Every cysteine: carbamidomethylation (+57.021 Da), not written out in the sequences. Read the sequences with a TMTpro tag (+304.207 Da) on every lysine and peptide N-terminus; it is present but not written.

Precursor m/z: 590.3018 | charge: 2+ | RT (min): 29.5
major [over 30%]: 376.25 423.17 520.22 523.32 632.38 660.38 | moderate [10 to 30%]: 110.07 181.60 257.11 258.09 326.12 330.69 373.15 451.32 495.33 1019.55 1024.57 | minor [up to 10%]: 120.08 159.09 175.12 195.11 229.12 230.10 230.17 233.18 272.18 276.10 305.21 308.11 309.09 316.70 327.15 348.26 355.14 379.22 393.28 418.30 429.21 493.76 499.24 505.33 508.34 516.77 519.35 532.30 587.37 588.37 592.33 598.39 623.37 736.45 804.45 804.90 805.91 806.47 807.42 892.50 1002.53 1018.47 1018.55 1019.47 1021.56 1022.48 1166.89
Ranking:
  AFHPPCF (95%)
Mass error: +2.0 ppm | Share of listed intensity explained: 65% | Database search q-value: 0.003 | Species: Mus musculus | Peptide ends: one end was not made by the enzyme
Ion assignments: 110.07: imm. H, 120.08: imm. F, 195.11: PP internal, 230.10: PC-CO internal, 258.09: PC internal, 305.21: tag ion, 308.11: y2-H2O+, 326.12: y2+, 348.26: a1+, 355.14: PPC internal, 376.25: b1+, 379.22: b4++, 423.17: y3+, 495.33: a2+, 520.22: y4+, 523.32: b2+, 632.38: a3+, 660.38: b3+

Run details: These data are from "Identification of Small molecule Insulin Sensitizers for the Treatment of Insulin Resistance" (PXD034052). Derived from Mus musculus. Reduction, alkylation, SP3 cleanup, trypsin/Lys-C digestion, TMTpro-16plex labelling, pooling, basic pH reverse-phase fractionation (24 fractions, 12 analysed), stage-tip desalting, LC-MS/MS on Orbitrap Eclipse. Sample details: multiplex: pooled TMTpro-16plex channels of mixed experimental conditions. Peptides were generated by digestion with trypsin. These are HCD spectra acquired on Orbitrap Eclipse.